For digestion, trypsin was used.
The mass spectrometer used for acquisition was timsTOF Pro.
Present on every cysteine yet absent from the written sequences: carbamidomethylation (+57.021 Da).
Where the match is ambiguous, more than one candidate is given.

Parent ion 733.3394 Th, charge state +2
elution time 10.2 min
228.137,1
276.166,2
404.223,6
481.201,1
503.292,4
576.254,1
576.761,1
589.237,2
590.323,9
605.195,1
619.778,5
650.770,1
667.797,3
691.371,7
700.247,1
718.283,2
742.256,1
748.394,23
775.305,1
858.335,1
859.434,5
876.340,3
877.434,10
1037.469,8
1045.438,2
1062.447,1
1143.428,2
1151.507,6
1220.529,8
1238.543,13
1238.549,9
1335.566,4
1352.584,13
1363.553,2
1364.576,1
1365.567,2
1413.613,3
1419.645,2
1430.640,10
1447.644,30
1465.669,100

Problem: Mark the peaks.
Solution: y2 (276.166), y3 (404.223), y4 (503.292), y5 (590.323), y6 (691.371), y7 (748.394), y8 (877.434), y9 (1037.469), y10 (1151.507), y10(2+) (576.254), y11 (1238.543), y11(2+) (619.778), y12 (1352.584), b2 (228.137), b5 (589.237), b6 (718.283), b7 (775.305), b8 (876.340), b10 (1062.447), y8-H2O (859.434), y11-H2O (1220.529), y12-NH3 (1335.566), y12-H2O(2+) (667.797), b8-H2O (858.335), b10-NH3 (1045.438), precursor (1465.669), y10(2+) isotope (576.761)

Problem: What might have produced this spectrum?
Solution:
#1 INSNCEGTSVQTR (99%)

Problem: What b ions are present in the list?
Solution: b2, b5, b6, b7, b8 and b10.